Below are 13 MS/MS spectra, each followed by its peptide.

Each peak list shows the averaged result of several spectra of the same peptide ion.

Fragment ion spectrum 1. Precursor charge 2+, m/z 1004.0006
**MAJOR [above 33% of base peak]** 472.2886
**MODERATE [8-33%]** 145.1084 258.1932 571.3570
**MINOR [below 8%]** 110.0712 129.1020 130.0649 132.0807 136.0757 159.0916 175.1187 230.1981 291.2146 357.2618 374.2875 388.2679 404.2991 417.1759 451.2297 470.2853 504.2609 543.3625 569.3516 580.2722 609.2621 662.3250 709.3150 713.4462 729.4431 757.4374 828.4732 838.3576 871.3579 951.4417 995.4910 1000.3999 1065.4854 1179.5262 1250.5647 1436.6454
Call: (itraq4)-IVDVWANNLEEEFER
How sure: 99%
Monoisotopic mass: 2005.9867 Da
Bond coverage: 13 of 14
Annotation: b3 = 472.2886, b4 = 571.3570, intact tag = 145.1084, b1 = 258.1932, y1 = 175.1187, y4 = 580.2722, y10 = 1250.5647, y3 = 451.2297, y11 = 1436.6454, a4 = 543.3625, y5 = 709.3150, b6 = 828.4732, y9 = 1179.5262, b2 = 357.2618, b5 = 757.4374, a1 = 230.1981, W immonium = 159.0916, y6 = 838.3576, y7 = 951.4417, precursor-NH3²⁺ = 995.4910, y8 = 1065.4854, a5 = 729.4431

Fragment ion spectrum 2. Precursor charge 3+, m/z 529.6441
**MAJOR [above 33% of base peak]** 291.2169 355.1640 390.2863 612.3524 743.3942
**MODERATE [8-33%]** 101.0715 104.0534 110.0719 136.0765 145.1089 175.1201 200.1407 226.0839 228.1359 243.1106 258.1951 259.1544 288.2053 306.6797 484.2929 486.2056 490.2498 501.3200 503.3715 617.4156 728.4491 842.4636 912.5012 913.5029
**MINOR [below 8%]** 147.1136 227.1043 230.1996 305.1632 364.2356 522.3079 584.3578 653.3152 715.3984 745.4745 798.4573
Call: (itraq4)-LPEQMVQNIVK(itraq4)
How sure: 99%
Monoisotopic mass: 1585.9105 Da
Bond coverage: 9 of 10
Annotation: y1 = 291.2169, y2 = 390.2863, b4 = 612.3524, b5 = 743.3942, internal-PEQ = 355.1640, intact tag = 145.1089, M immonium = 104.0534, b3 = 484.2929, y4 = 617.4156, b1 = 258.1951, y3 = 503.3715, Q immonium = 101.0715, y5-NH3 = 728.4491, internal-VQ = 228.1359, internal-VQ-CO = 200.1407, internal-QN = 243.1106, internal-PEQM = 486.2056, b6 = 842.4636, internal-PE = 227.1043, y5 = 745.4745, a5 = 715.3984, a1 = 230.1996, a4 = 584.3578

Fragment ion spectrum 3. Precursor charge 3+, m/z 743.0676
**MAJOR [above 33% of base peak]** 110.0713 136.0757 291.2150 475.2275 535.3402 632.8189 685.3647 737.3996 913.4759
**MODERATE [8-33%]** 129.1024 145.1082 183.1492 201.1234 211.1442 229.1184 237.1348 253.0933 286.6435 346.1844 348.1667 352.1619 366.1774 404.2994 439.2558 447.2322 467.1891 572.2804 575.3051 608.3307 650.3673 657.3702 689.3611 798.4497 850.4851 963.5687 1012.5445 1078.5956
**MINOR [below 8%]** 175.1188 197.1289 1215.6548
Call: (itraq4)-GSGEPLIDVHDLISDMIK(itraq4)
How sure: 99%
Monoisotopic mass: 2226.1810 Da
Bond coverage: 15 of 17
Annotation: b4 = 475.2275, y1 = 291.2150, b11²⁺ = 632.8189, b8 = 913.4759, H immonium = 110.0713, y5 = 737.3996, b6 = 685.3647, y3 = 535.3402, y2 = 404.2994, internal-HD = 253.0933, y6 = 850.4851, y8 = 1078.5956, y9²⁺ = 608.3307, b9 = 1012.5445, b5 = 572.2804, y7 = 963.5687, internal-DVH = 352.1619, b7 = 798.4497, internal-PLID = 439.2558, b12²⁺ = 689.3611, y4 = 650.3673, intact tag = 145.1082, b3 = 346.1844, internal-VH = 237.1348, b10²⁺ = 575.3051, a4 = 447.2322, a6 = 657.3702, internal-DVHD = 467.1891, internal-ID = 229.1184, internal-PL = 211.1442, internal-PL-CO = 183.1492, internal-HDL = 366.1774, internal-IS = 201.1234, y9 = 1215.6548

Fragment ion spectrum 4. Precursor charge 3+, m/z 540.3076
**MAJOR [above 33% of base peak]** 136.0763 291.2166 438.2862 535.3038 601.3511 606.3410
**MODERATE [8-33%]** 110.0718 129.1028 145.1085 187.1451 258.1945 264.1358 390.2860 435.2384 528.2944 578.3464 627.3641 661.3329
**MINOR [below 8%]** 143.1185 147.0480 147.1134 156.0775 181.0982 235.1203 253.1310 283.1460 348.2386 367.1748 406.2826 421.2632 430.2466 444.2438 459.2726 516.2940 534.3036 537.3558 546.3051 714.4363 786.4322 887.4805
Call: (itraq4)-LYNAPTTIYFK(itraq4)
How sure: 99%
Monoisotopic mass: 1617.9010 Da
Bond coverage: 8 of 10
Annotation: y1 = 291.2166, b4 = 606.3410, y2 = 438.2862, y3 = 601.3511, Y immonium = 136.0763, b3 = 535.3038, intact tag = 145.1085, b1 = 258.1945, a4 = 578.3464, y4 = 714.4363, b7-H2O = 887.4805, internal-NAP = 283.1460, b6-H2O = 786.4322, precursor-H2O³⁺ = 534.3036, b2 = 421.2632

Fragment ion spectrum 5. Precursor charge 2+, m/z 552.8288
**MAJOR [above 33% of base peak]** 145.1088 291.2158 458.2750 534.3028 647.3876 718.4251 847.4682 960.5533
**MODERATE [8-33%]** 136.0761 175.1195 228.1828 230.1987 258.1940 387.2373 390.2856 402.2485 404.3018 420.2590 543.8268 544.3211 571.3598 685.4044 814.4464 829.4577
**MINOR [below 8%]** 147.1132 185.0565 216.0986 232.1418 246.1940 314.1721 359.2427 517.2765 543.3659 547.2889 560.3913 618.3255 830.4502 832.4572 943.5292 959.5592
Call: (itraq4)-IEALNEK(itraq4)
How sure: 99%
Monoisotopic mass: 1103.6430 Da
Bond coverage: 6 of 6
Annotation: y1 = 291.2158, intact tag = 145.1088, y6 = 847.4682, y3 = 534.3028, b3 = 458.2750, y5 = 718.4251, y4 = 647.3876, b1 = 258.1940, y2 = 420.2590, b2 = 387.2373, b4 = 571.3598, a1 = 230.1987, precursor-NH3²⁺ = 544.3211, y2-H2O = 402.2485, y6-H2O = 829.4577, precursor-H2O²⁺ = 543.8268, b5 = 685.4044, b6 = 814.4464, y3-NH3 = 517.2765, y6-H2O iso1 = 830.4502, a2 = 359.2427, internal-EAL = 314.1721, a4 = 543.3659

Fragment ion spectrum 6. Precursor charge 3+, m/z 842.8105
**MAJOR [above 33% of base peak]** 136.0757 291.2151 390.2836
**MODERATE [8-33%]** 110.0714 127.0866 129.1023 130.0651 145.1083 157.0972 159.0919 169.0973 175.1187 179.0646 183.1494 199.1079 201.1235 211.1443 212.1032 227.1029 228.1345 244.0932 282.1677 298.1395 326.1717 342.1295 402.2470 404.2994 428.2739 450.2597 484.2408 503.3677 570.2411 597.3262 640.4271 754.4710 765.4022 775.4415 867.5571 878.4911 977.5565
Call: (itraq4)-HPALSDIVPEDIDILNHLVK(itraq4)
How sure: 99%
Monoisotopic mass: 2525.4097 Da
Bond coverage: 11 of 19
Annotation: y1 = 291.2151, y2 = 390.2836, b6 = 765.4022, intact tag = 145.1083, H immonium = 110.0714, internal-PALSD = 484.2408, y3 = 503.3677, internal-PED = 342.1295, internal-PEDID = 570.2411, b7 = 878.4911, internal-LS = 201.1235, y4 = 640.4271, internal-LN = 228.1345, internal-PE = 227.1029, y5 = 754.4710, b8 = 977.5565, y12²⁺ = 775.4415, internal-PE-CO = 199.1079, internal-PA = 169.0973, b1 = 282.1677, internal-VPE = 326.1717, internal-PALSDI = 597.3262, y6 = 867.5571, b3 = 450.2597

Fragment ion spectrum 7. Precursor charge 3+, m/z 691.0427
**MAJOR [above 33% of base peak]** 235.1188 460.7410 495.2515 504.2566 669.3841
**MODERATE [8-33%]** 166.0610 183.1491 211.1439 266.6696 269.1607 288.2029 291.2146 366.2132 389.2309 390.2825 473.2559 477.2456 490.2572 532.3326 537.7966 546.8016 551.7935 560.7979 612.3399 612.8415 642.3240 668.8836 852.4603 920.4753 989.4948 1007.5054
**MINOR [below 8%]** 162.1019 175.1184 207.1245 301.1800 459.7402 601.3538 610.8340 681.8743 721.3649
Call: (itraq4)-K(itraq4)DC(cam)IDSIVPIFEPHI
How sure: 99%
Monoisotopic mass: 2070.1063 Da
Bond coverage: 9 of 14
Annotation: b5²⁺ = 460.7410, internal-PH = 235.1188, b6²⁺ = 504.2566, y4 = 495.2515, y7 = 852.4603, b7-H2O²⁺ = 551.7935, y5 = 642.3240, b2 = 532.3326, y2 = 269.1607, y3 = 366.2132, internal-PI-CO = 183.1491, b2²⁺ = 266.6696, b6-H2O = 989.4948, internal-PI = 211.1439, b5 = 920.4753, b7²⁺ = 560.7979, y4-H2O = 477.2456, b6 = 1007.5054, internal-PH-CO = 207.1245, internal-PIFEPH = 721.3649

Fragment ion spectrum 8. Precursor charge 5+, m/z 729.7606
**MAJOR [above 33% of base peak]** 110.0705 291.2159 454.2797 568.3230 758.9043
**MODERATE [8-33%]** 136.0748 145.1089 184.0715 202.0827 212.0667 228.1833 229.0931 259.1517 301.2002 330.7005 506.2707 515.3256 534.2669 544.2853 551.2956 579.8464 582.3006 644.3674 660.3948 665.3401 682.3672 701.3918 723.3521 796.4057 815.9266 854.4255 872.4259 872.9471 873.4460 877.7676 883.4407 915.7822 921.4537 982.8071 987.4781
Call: (itraq4)-K(itraq4)ENPK(itraq4)EENDNNNDNK(itraq4)SNSNSNNNYK(itraq4)
How sure: 99%
Monoisotopic mass: 3643.7668 Da
Bond coverage: 16 of 24
Annotation: y1 = 291.2159, y2 = 454.2797, b9²⁺ = 758.9043, y3 = 568.3230, b9³⁺ = 506.2707, b10²⁺ = 815.9266, intact tag = 145.1089, Y immonium = 136.0748, b11³⁺ = 582.3006, b3 = 660.3948, b19³⁺ = 921.4537, b5²⁺ = 515.3256, b11²⁺ iso1 = 873.4460, b7²⁺ = 644.3674, y4 = 682.3672, b8²⁺ = 701.3918, b6²⁺ = 579.8464, b10³⁺ = 544.2853, b11²⁺ = 872.9471, internal-SN = 202.0827, y3-NH3 = 551.2956, internal-NN = 229.0931, b3²⁺ = 330.7005, b17³⁺ = 854.4255, b13²⁺ = 987.4781, y6 = 883.4407, y4-NH3 = 665.3401, internal-SN-H2O = 184.0715, y5 = 796.4057

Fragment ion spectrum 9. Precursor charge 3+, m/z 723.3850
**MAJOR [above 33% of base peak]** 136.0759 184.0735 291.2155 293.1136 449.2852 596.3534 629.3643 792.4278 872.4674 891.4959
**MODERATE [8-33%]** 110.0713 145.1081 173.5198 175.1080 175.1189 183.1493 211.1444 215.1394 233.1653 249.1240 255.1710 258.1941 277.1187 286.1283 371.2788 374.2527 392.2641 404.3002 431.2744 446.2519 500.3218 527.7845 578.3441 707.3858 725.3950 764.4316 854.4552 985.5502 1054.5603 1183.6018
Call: (itraq4)-IIEEYVYEIFEFGTK(itraq4)
How sure: 99%
Monoisotopic mass: 2167.1333 Da
Bond coverage: 14 of 14
Annotation: Y immonium = 136.0759, b5 = 792.4278, b6 = 891.4959, y3 = 449.2852, b4 = 629.3643, y1 = 291.2155, y4 = 596.3534, y6 = 872.4674, internal-EY = 293.1136, b8 = 1183.6018, y5 = 725.3950, y2 = 392.2641, y4-H2O = 578.3441, y3-H2O = 431.2744, internal-FE = 277.1187, b7 = 1054.5603, y5-H2O = 707.3858, y6-H2O = 854.4552, b3 = 500.3218, internal-FE-CO = 249.1240, intact tag = 145.1081, b2 = 371.2788, y2-H2O = 374.2527, a5 = 764.4316, b1 = 258.1941, y7 = 985.5502

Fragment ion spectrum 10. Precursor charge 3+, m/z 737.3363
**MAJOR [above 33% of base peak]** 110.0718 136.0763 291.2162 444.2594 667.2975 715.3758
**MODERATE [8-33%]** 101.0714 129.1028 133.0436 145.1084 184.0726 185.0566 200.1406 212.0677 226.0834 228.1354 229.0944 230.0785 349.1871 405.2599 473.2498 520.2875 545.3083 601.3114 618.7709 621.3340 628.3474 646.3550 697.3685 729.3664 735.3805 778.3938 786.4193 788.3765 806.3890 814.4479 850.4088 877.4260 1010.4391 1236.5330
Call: (itraq4)-IADTTC(cam)APPEC(cam)DNTNDK(itraq4)
How sure: 99%
Monoisotopic mass: 2208.9871 Da
Bond coverage: 12 of 16
Annotation: y1 = 291.2162, y10²⁺ = 667.2975, b3 = 444.2594, intact tag = 145.1084, internal-DN = 230.0785, b7 = 877.4260, b6 = 806.3890, y9²⁺ = 618.7709, y9 = 1236.5330, b5-H2O = 628.3474, y5 = 735.3805, y3 = 520.2875, b4 = 545.3083, C(cam) immonium = 133.0436, y7 = 1010.4391, b6-H2O = 788.3765, y6 = 850.4088, y4 = 621.3340, a6 = 778.3938, b5 = 646.3550

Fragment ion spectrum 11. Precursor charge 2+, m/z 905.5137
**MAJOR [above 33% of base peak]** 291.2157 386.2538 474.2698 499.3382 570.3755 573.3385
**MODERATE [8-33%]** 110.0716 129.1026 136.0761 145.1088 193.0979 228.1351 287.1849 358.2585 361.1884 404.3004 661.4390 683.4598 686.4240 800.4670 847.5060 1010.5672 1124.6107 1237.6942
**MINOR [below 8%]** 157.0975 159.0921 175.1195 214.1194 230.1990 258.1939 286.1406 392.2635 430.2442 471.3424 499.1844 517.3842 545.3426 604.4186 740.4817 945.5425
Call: (itraq4)-LTDVINYGEGSLLK(itraq4)
How sure: 99%
Monoisotopic mass: 1809.0127 Da
Bond coverage: 11 of 13
Annotation: b3 = 474.2698, y1 = 291.2157, b4 = 573.3385, y2 = 404.3004, intact tag = 145.1088, Y immonium = 136.0761, y7 = 847.5060, y9 = 1124.6107, y5 = 661.4390, b5 = 686.4240, b6 = 800.4670, y10 = 1237.6942, y8 = 1010.5672, b1 = 258.1939, a4 = 545.3426, a1 = 230.1990, y3 = 517.3842, y4 = 604.4186

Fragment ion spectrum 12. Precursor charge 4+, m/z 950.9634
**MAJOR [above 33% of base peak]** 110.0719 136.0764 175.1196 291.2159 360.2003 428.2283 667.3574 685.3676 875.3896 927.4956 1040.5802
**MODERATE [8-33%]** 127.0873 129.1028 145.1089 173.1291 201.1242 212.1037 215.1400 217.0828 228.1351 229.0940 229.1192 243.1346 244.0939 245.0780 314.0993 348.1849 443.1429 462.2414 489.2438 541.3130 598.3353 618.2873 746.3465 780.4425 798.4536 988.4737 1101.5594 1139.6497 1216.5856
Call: (itraq4)-GPELGSLELVEDDTVDSDATNGLIDLLEQEEGQR
How sure: 99%
Monoisotopic mass: 3799.8245 Da
Bond coverage: 17 of 33
Annotation: b8 = 927.4956, y1 = 175.1196, b9 = 1040.5802, b6 = 685.3676, y3 = 360.2003, b6-H2O = 667.3574, y7 = 875.3896, b3 = 428.2283, b4 = 541.3130, internal-SL = 201.1242, b7 = 798.4536, y6 = 746.3465, y4 = 489.2438, internal-VE = 229.1192, y10 = 1216.5856, b5 = 598.3353, y8 = 988.4737, internal-EL = 243.1346, b7-H2O = 780.4425, y5 = 618.2873, internal-ED = 245.0780, internal-DT = 217.0828, y9 = 1101.5594, b10 = 1139.6497, intact tag = 145.1089, internal-EL-CO = 215.1400, internal-SL-CO = 173.1291

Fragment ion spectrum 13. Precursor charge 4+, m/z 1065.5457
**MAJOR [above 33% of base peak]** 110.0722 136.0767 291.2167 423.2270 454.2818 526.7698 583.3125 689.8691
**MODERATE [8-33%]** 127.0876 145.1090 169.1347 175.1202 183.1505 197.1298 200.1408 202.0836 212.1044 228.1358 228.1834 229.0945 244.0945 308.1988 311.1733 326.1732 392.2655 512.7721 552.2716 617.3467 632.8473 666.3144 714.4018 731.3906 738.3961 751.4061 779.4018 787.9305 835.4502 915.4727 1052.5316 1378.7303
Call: (itraq4)-ILNNDSNHLVNPVYPPLDENLLNSLNNTQQNYYK(itraq4)
How sure: 90%
Monoisotopic mass: 4258.1538 Da
Bond coverage: 12 of 33
Annotation: y1 = 291.2167, b8²⁺ = 526.7698, b11²⁺ = 689.8691, y2 = 454.2818, H immonium = 110.0722, internal-PPLD = 423.2270, Y immonium = 136.0767, b9²⁺ = 583.3125, internal-PPLDEN = 666.3144, b10²⁺ = 632.8473, b12²⁺ = 738.3961, intact tag = 145.1090, b7 = 915.4727, internal-PPLDE = 552.2716, y3 = 617.3467, b13²⁺ = 787.9305, y4 = 731.3906, internal-LN = 228.1358, internal-NP = 212.1044, internal-NN = 229.0945, internal-PV-CO = 169.1347, b8 = 1052.5316, internal-PPL = 308.1988, internal-VNP = 311.1733, internal-PV = 197.1298, internal-PLD = 326.1732, internal-EN = 244.0945, internal-LN-CO = 200.1408, b5 = 714.4018, internal-SN = 202.0836, b11 = 1378.7303

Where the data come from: The biological source of the sample is Plasmodium falciparum. Fragmentation mode: HCD.